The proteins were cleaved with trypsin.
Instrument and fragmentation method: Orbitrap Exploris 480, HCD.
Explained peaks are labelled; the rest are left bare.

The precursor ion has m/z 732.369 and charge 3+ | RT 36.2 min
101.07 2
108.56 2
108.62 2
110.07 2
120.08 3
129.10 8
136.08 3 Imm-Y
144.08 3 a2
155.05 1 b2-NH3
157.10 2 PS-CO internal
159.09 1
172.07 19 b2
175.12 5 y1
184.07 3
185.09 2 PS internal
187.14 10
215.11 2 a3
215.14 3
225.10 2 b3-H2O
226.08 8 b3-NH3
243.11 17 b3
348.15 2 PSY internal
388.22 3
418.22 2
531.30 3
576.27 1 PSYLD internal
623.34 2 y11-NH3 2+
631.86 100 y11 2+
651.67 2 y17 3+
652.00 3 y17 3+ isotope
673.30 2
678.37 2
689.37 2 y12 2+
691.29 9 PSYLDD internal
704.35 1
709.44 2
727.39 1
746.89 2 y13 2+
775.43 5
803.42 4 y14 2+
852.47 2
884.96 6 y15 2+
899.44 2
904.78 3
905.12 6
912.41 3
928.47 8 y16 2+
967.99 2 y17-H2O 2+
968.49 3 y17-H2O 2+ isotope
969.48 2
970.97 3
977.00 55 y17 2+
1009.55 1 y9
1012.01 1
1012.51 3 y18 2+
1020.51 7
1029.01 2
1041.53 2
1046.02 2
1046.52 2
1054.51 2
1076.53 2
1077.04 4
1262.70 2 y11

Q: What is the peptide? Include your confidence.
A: NGAPSYLDDPRYCTAIGLIR (0.99)